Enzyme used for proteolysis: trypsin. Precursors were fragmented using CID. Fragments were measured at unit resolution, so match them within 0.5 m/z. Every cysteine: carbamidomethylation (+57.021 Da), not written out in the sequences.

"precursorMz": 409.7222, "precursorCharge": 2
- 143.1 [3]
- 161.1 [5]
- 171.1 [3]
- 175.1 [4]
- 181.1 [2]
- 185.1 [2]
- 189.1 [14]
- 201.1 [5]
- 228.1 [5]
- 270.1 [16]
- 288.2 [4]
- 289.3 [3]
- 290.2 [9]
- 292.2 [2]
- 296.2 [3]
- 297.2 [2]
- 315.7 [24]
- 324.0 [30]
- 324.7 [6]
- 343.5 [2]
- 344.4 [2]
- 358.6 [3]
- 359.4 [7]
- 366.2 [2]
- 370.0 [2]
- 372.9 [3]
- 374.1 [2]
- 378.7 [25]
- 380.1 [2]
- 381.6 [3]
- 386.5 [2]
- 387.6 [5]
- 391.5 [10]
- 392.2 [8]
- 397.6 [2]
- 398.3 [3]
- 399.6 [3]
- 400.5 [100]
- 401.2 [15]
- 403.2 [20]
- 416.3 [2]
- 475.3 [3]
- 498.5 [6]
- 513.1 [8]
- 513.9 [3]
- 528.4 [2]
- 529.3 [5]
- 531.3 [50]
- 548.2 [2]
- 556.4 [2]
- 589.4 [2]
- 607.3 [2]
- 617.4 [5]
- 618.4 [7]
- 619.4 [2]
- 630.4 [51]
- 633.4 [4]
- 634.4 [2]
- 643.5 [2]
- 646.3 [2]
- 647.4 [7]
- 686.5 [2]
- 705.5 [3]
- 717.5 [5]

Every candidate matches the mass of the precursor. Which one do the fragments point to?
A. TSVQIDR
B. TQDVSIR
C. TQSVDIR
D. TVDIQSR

The answer is TSVQIDR, option A. The b and y ion matches total 12 for A, 6 for B, 8 for C and 6 for D.

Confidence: 99%
Fragment annotation: y1 (175.1); y2 (290.2); y3 (403.2); y4 (531.3); y5 (630.4); y5++ (315.7); y6 (717.5); b2 (189.1); b3 (288.2); b4 (416.3); b5 (529.3); b2-H2O (171.1); b3-H2O (270.1); b4-H2O (398.3); a2 (161.1); p-H2O++ (400.5)